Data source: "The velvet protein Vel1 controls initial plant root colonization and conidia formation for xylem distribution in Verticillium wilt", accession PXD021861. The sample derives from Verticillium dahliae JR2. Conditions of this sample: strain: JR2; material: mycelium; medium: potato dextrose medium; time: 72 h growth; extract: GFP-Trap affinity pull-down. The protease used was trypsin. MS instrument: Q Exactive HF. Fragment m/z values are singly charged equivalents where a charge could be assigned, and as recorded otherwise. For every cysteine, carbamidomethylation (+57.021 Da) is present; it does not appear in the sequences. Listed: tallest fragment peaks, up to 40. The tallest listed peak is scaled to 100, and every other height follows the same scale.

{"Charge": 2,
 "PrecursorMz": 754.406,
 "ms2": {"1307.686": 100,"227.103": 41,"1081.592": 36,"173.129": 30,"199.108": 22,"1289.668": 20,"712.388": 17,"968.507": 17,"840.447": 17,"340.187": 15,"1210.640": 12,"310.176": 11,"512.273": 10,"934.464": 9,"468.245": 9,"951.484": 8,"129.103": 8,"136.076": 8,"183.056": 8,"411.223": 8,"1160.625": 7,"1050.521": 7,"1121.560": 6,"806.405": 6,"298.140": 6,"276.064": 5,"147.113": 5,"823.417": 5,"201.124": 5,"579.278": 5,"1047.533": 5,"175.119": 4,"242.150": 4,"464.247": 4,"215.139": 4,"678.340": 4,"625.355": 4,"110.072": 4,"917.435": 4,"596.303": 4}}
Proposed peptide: SIPELQQSLTTYK 99%
Matched intensity: 83%
Cleavages seen: 11 of 12
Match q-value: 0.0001
Neutral mass: 1506.797 Da
Order taken from the database: S1-I2
Ions assigned:
147.113: y(1)
310.176: y(2)
411.223: y(3)
512.273: y(4)
625.355: y(5)
712.388: y(6)
840.447: y(7)
968.507: y(8)
1081.592: y(9)
1210.640: y(10)
1307.686: y(11)
201.124: b(2)
129.103: y(1)-H2O
823.417: y(7)-NH3
951.484: y(8)-NH3
1289.668: y(11)-H2O
173.129: a(2)
199.108: int. PE-CO
215.139: int. LT
227.103: int. PE
242.150: int. LQ
340.187: int. IPE
468.245: int. PELQ
596.303: int. PELQQ
136.076: immonium Y